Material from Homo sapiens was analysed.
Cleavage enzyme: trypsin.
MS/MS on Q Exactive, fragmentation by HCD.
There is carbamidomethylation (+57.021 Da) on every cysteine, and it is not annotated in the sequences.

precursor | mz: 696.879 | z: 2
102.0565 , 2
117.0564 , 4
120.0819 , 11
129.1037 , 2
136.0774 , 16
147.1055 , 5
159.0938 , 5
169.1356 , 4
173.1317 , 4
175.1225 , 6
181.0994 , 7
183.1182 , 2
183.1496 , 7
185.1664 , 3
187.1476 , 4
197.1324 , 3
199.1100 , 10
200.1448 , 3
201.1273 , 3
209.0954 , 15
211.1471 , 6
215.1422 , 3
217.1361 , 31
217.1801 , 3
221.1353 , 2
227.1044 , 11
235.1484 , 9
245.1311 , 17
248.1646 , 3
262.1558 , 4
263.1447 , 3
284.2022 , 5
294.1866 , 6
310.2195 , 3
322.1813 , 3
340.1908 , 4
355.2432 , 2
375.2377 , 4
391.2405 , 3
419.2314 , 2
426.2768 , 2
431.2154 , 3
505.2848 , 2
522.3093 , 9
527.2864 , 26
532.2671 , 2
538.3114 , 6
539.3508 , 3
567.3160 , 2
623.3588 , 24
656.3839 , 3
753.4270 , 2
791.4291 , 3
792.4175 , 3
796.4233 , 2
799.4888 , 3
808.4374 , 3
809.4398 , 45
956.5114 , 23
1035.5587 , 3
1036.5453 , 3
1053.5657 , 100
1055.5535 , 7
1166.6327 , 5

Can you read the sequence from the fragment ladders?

With a charge of 2+, the precursor at m/z 696.879 amounts to 1391.743 Da as a neutral molecule.

y series (read from the C-terminus; start 19.018, water plus a proton):
y1 175.1225: +156.1047 = R
y2 262.1558: +87.0333 = S
y3 375.2377: +113.0819 = L/I
y4 522.3093: +147.0716 = F
y5 623.3588: +101.0495 = T
y6 809.4398: +186.0810 = W
y7 956.5114: +147.0716 = F
y8 1053.5657: +97.0543 = P
Step from the final y ion to the whole peptide (MH+): 339.19 = a stretch that the mass alone does not identify

Reading the b ions from the N-terminus, with a proton (1.007) as the start:
b2 227.1044: +226.0971 = possibly E + P (order not shown)
b3 340.1908: +113.0864 = L/I

So far the sequence reads [226.0971]LPFWTFLSR, with masses in place of the unread parts. L is written for L/I.

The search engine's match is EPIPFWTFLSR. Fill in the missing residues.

Gap 226.0971 -> EP (226.095)
Whole peptide: calculated 1391.724 Da, measured 1391.743.

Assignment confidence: 99%
Fragment assignments:
mz,ion
1053.57,y_8
809.44,y_6
217.14,internal PF-CO
527.29,y_8++
623.36,y_5
956.51,y_7
245.13,internal PF
209.10,b_2-H2O
120.08,imm F
227.10,b_2
199.11,a_2
522.31,y_4
183.15,internal PI-CO
175.12,y_1
211.15,internal PI
159.09,imm W
375.24,y_3
262.16,y_2
173.13,internal LS-CO
340.19,b_3
431.22,internal PFW
201.13,internal LS
322.18,b_3-H2O
791.43,y_6-H2O
1035.56,y_8-H2O
792.42,y_6-NH3
1036.55,y_8-NH3
419.23,b_4-H2O
102.06,a_1
505.28,y_4-NH3